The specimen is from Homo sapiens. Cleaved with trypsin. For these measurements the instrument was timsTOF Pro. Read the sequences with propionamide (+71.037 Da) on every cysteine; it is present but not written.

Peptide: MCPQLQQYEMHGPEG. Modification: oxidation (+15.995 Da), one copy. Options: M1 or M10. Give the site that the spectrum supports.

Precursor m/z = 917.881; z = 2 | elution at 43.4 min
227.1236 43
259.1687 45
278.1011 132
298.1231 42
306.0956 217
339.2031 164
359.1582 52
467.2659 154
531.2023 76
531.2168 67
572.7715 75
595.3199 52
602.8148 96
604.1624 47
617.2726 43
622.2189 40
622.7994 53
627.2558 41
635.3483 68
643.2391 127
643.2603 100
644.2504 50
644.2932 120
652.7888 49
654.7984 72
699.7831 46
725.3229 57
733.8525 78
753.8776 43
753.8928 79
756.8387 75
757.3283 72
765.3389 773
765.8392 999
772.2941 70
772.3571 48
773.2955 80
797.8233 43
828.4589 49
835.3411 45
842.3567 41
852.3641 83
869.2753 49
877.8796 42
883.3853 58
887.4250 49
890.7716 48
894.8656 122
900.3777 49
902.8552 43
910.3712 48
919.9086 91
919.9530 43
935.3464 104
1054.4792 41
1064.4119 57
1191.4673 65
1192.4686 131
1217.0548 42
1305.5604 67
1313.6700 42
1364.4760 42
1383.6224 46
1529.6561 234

The site that agrees with b2 at 306.0956, y13++ at 765.3389 and y13 at 1529.6561 is M10 and not M1. The location is M10: MCPQLQQYEM[+15.9949]HGPEG.

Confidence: good
Ions assigned:
ion	m/z
a2	278.1011
b2	306.0956
internal-PQL	339.2031
y4	359.1582
internal-PQLQ	467.2659
b4	531.2023
internal-PQLQQ	595.3199
b5-NH3	627.2558
y6	643.2603
b5	644.2932
y11++	652.7888
y13-NH3++	756.8387
y13++	765.3389
y13++ M+1	765.8392
y7	772.2941
b6	772.3571
y14++	852.3641
b7-NH3	883.3853
y8	935.3464
y10	1191.4673
y13	1529.6561